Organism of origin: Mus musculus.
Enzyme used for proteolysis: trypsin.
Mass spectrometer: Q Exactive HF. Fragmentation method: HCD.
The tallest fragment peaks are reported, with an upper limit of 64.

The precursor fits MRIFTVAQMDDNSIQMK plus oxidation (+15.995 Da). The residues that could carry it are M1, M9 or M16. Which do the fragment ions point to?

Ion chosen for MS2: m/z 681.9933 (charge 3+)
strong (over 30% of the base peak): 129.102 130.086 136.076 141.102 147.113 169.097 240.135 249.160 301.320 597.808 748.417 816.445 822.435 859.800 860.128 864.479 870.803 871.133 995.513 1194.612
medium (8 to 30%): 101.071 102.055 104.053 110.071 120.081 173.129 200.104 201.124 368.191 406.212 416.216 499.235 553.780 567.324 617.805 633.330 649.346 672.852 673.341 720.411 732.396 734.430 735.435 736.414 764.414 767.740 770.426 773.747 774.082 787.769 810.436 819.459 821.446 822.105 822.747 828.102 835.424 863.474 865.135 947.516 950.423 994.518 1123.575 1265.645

Assigned site M9: MRIFTVAQM[+15.9949]DDNSIQMK. What is seen for y3 at 406.212 and y8 at 950.423 fits M9 and does not fit M16. Judged by b6 at 748.417, b7 at 819.459 and b8 at 947.516, the fit is to M9 and not to M1.

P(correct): 99%
Assignments:
101.07 → Imm-Q
104.05 → Imm-M
120.08 → Imm-F
129.10 → y1-H2O
130.09 → y1-NH3
147.11 → y1
201.12 → b3++
406.21 → y3
649.35 → b5
748.42 → b6
819.46 → b7
947.52 → b8
950.42 → y8